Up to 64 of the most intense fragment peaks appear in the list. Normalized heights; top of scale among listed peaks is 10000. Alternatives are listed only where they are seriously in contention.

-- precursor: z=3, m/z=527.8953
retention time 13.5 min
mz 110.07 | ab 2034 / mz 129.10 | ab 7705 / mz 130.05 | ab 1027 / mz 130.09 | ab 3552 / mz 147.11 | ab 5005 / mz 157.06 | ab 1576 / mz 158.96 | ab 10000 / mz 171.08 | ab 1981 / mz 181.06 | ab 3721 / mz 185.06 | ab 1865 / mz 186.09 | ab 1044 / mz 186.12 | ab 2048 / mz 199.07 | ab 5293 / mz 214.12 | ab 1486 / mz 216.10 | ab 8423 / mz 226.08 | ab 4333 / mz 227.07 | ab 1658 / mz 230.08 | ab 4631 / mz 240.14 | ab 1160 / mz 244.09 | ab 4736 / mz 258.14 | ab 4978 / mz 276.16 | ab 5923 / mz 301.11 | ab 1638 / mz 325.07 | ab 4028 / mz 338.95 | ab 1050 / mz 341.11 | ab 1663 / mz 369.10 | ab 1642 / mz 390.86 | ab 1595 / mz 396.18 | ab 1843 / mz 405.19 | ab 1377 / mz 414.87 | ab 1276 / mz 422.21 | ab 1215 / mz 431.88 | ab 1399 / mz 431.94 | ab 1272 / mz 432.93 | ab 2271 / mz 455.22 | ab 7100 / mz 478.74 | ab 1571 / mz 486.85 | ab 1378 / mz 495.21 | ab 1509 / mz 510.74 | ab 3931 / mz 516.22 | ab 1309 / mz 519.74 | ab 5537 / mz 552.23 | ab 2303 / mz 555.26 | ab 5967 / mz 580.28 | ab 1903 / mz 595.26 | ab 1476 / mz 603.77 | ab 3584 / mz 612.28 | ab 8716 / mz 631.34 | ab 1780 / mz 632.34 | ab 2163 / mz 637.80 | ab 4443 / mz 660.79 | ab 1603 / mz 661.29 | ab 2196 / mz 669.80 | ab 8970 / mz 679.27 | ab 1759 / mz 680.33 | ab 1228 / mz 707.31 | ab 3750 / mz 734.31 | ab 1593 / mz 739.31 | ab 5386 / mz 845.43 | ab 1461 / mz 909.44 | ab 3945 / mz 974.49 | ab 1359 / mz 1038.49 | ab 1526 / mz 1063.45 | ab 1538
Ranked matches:
1. NEDNAETQKM[Oxidation]EEK, 0.99
Modifications: oxidation on M10
Chemical formula: C61H100N18O29S
Interpreted peaks: y1-H2O (129.10); y1-NH3 (130.09); y1 (147.11); internal-NA (186.09); a2 (216.10); b2-H2O (226.08); b2-NH3 (227.07); internal-DN (230.08); b2 (244.09); y2-H2O (258.14); y2 (276.16); internal-DNA (301.11); b3-H2O (341.11); y6-NH3++ (396.18); y3 (405.19); y7++ (455.22); y8-H2O++ (510.74); y8++ (519.74); y4 (552.23); y9++ (555.26); y10-CH4SO++ (580.28); y10-NH3++ (603.77); y10++ (612.28); y11-CH4SO++ (637.80); y11-H2O++ (660.79); y11-NH3++ (661.29); y11++ (669.80); y5 (680.33); y12++ (734.31); y7-CH4SO (845.43); y7 (909.44); y8 (1038.49)

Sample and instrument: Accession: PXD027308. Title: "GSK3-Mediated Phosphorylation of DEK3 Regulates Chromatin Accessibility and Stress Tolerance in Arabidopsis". The sample under study is from Arabidopsis thaliana. Conditions of this sample: material: seedling nuclei; time: 10 days old; genotype: DEK3 T313D-GFP (phospho-mimic); treatment: GFP immunoprecipitation; extract: anti-GFP pull-down of cross-linked nuclear extract. Digestion protease: trypsin. How were the spectra acquired? On Q Exactive, using HCD.